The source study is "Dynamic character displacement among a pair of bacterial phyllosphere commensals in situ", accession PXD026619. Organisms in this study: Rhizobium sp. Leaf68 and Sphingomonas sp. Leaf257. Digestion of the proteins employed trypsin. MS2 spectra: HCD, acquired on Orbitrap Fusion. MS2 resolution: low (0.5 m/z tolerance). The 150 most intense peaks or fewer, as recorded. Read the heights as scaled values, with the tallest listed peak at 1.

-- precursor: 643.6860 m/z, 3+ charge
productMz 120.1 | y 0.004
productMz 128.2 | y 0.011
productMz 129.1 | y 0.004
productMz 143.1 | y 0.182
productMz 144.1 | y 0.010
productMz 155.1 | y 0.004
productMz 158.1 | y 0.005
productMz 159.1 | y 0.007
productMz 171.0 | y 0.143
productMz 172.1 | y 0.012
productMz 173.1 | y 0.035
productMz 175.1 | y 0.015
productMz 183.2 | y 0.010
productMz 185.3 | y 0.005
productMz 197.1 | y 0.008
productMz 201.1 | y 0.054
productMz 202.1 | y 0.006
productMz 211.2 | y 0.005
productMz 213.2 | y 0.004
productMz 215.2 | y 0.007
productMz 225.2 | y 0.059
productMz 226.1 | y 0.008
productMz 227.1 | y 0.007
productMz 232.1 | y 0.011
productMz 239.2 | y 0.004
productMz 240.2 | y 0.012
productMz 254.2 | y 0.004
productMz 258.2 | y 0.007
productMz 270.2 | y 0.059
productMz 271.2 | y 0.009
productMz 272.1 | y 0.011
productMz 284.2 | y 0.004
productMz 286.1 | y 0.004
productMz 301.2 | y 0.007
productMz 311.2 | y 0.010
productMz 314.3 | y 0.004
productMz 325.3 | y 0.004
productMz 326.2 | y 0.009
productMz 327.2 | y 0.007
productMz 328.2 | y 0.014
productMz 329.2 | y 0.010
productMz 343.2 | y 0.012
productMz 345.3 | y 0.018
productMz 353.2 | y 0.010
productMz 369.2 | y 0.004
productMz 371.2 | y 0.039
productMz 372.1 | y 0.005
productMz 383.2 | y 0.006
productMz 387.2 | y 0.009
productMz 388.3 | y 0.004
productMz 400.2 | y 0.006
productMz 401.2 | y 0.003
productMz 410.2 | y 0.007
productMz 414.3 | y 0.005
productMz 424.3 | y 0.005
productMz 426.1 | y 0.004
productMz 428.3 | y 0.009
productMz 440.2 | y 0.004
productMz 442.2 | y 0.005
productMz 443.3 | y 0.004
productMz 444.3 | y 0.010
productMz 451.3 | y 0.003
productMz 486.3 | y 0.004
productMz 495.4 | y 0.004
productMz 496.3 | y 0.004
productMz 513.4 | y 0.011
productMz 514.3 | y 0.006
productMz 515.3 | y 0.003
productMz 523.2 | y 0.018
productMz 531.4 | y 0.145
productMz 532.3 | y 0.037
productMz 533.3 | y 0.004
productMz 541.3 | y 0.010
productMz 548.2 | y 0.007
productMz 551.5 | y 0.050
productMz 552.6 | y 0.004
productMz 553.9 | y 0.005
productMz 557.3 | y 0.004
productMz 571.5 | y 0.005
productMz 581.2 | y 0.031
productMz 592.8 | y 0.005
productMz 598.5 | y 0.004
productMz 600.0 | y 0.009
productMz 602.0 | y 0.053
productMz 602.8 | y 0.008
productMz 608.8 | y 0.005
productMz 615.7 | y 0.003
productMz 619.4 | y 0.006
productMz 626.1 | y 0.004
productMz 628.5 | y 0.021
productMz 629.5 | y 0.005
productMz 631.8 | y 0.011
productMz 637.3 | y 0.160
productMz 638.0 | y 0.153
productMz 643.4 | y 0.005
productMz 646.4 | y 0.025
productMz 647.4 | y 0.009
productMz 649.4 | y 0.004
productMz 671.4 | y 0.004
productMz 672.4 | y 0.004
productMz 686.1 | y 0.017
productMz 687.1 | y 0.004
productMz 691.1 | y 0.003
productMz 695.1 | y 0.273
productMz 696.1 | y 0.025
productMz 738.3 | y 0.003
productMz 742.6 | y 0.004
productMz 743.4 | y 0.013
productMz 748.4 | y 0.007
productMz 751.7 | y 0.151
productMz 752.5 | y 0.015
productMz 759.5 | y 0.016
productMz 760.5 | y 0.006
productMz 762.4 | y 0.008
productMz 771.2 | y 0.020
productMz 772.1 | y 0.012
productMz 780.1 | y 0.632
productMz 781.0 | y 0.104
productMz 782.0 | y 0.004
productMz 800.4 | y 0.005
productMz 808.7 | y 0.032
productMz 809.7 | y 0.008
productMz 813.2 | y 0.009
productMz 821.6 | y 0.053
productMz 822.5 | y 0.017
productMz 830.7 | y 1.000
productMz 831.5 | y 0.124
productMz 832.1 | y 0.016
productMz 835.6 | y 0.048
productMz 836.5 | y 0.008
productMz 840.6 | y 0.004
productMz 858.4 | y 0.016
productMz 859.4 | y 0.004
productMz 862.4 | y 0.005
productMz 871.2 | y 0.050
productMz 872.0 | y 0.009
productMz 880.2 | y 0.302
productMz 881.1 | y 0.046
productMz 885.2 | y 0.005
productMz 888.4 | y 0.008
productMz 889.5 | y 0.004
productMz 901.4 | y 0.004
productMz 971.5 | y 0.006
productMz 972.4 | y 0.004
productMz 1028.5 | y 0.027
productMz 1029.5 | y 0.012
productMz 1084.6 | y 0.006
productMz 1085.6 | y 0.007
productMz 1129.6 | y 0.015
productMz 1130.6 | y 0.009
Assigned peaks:
830.7  y16²⁺
780.1  y15²⁺
880.2  y17²⁺
695.1  y13²⁺
143.1  a2
637.3  y12²⁺
751.7  y14²⁺
531.4  y5
171.0  b2
270.2  b3
602.0  y11²⁺
821.6  y16-H2O²⁺
551.5  y10²⁺
871.2  y17-H2O²⁺
371.2  b4
532.3  y5 isotope
173.1  y3²⁺
646.4  y6
647.4  y6 isotope
372.1  b4 isotope
Leading candidate: GLVTGLDATGRELDSVLGR
Match confidence: secure, 99%
Theoretical neutral mass: 1928.0327 Da
Error: +1.8 ppm
Bonds covered: 11 of 18
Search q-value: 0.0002
Measured neutral mass: 1928.036 Da